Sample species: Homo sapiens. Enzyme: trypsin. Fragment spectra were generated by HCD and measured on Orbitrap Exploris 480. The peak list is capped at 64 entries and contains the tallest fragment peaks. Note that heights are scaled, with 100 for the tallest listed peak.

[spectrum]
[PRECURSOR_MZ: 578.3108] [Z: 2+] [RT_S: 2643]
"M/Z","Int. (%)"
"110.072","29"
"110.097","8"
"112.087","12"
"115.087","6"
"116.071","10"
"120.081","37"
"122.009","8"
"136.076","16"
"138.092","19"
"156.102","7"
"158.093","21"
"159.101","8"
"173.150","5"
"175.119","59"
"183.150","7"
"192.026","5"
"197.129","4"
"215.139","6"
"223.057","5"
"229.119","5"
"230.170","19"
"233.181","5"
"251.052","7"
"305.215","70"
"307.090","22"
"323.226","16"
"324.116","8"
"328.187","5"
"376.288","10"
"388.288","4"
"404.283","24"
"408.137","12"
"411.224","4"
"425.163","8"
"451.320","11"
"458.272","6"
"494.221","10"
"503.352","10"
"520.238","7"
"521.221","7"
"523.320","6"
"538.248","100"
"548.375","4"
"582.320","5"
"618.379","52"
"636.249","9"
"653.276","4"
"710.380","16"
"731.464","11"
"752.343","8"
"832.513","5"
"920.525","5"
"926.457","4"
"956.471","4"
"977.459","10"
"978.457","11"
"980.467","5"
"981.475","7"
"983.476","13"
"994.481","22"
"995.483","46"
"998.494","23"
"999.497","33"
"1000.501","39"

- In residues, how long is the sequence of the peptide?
  It has 7 residues.

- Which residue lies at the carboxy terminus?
  That is arginine (R).

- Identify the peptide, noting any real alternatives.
  [+304.2071]-VVDLTC[+45.9877]R [near certain, 99%]

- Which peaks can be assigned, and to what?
  112.09 (R-NH3 immonium); 158.09 (y1-NH3); 175.12 (y1); 305.22 (cleaved tag); 307.09 (y2-NH3); 324.12 (y2); 328.19 (VDL internal); 376.29 (a1); 404.28 (b1); 408.14 (y3-NH3); 425.16 (y3); 503.35 (b2); 520.24 (y4-H2O); 521.22 (y4-NH3); 538.25 (y4); 618.38 (b3); 636.25 (y5-NH3); 653.28 (y5); 731.46 (b4); 752.34 (y6); 832.51 (b5)

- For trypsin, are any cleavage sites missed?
  Zero missed sites.

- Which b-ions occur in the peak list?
  b1, b2, b3, b4 and b5.

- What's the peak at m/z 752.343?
  The peak at m/z 752.343 is assigned to y6, which represents the last 6 residues (VDLTCR), charge 1+.

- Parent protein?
  Glyceraldehyde-3-phosphate dehydrogenase (GAPDH, P04406), residues 242 to 248; it is shared, with other genes numbering 1.